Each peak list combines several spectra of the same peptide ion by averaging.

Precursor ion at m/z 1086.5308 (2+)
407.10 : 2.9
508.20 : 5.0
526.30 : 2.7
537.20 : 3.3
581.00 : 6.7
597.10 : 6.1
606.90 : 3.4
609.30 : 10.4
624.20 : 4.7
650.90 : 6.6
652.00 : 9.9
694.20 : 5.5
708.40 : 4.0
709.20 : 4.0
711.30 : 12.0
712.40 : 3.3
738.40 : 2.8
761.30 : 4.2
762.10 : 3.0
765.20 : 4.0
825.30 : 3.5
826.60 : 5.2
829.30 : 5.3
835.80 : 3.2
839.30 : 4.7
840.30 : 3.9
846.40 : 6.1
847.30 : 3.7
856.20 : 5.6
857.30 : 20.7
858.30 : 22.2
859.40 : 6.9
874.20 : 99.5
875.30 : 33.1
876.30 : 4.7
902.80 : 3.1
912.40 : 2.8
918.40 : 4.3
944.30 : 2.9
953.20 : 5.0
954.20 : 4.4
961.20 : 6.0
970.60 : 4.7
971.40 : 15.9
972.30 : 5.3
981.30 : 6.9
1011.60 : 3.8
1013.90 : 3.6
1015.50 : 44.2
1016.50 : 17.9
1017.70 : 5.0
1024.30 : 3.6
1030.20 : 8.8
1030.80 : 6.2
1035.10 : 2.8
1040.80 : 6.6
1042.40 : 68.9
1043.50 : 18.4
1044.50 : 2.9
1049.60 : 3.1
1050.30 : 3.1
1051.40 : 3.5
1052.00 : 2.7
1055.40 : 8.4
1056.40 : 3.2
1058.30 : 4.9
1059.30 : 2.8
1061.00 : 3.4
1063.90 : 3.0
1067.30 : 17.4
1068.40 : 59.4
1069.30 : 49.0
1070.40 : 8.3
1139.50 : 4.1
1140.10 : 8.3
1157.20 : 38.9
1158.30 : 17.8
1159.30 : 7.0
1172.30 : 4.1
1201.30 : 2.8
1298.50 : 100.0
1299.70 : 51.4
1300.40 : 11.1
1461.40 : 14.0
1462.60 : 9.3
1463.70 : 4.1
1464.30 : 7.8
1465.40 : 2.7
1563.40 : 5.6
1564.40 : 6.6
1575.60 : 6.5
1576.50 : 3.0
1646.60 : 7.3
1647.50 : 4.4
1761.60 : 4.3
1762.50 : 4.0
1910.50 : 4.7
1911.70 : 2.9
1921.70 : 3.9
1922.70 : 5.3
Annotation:
- y5, 609.30
- y6 +V, 708.40
- y8 +PI, 918.40
- y9 +P, 1015.50
- y12 +PDA, 1298.50
- y13 +Y, 1461.40
- y14 +N, 1575.60
- y17 +C[Carbamidomethyl]DA, 1921.70
- y18++ +H, 1030.20
- b5, 597.10
- b6 +N, 711.30
- b7 +Y, 874.20
- b8 +P, 971.40
- b10 +DA, 1157.20
- b6-NH3, 694.20
- b7-H2O, 856.20
- b7-NH3, 857.30
- b8-H2O, 953.20
- b9-H2O, 1068.40
- a9, 1058.30
- b6 13C, 712.40
- b7 13C, 875.30
- b8 13C, 972.30
- y9 13C, 1016.50
- b9-H2O 13C, 1069.30
- b10 13C, 1158.30
- y12 13C, 1299.70
- y13 13C, 1462.60
- y14 13C, 1576.50
- y17 13C, 1922.70
Candidate peptides:
#1 IHC[Carbamidomethyl]DANYPDAPPIVTFVSR, probability 0.98
Calculated monoisotopic mass: 2171.0470 Da
Cleavages seen: 10 of 18
Source protein: Ubiquitin-conjugating enzyme spm2 (spm2, O74983)
Species: Schizosaccharomyces pombe
Stretches of unproven order: C3-A5, D9-A10, P12-I13, T15-R19

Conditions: Sample organism: Schizosaccharomyces pombe. Fragmentation used: CID. Fragments were measured at unit resolution, so match them within 0.5 m/z.